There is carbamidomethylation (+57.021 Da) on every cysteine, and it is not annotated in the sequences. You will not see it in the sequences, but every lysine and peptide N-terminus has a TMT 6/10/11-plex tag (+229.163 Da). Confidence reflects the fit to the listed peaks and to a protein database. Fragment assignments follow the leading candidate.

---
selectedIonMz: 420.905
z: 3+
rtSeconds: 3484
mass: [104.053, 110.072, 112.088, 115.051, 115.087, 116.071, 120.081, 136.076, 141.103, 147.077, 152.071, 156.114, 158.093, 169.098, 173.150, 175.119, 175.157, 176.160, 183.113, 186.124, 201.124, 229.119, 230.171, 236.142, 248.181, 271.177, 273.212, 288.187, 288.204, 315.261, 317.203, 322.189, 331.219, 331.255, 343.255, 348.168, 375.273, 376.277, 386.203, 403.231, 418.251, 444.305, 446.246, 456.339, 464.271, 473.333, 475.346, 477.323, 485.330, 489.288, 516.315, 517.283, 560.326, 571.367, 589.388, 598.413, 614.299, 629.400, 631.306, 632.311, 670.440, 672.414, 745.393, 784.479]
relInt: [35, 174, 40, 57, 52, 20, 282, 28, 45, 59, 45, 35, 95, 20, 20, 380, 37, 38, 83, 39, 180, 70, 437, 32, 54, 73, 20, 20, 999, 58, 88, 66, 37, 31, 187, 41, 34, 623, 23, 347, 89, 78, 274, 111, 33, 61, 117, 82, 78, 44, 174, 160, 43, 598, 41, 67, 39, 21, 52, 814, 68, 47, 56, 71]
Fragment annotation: imm(R-17) at 112.088; y1-17 at 158.093; y1 at 175.119; internal DL-28 at 201.124; internal DL at 229.119; intact tag at 230.171; y2-17 at 271.177; y2 at 288.204; b1 at 317.203; y3-17 at 386.203; y3 at 403.231; a2 at 418.251; b2 at 446.246; a3 at 489.288; y4 at 516.315; b3 at 517.283; b4-18 at 614.299; y5 at 629.400; b4 at 632.311; b5 at 745.393
Possible sequences:
1. SEADLLDIR (99%)
Monoisotopic mass: 1259.6924 Da
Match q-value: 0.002
Organism: Oreochromis niloticus
Precursor neutral mass: 1259.693 Da
Residues the ladder does not order: none

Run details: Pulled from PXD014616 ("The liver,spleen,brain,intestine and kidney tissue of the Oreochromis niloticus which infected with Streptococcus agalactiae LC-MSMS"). Species: Oreochromis niloticus niloticus. Experimental condition: fraction: 5. Protein cleavage by trypsin. MS2 spectra: HCD, acquired on Q Exactive.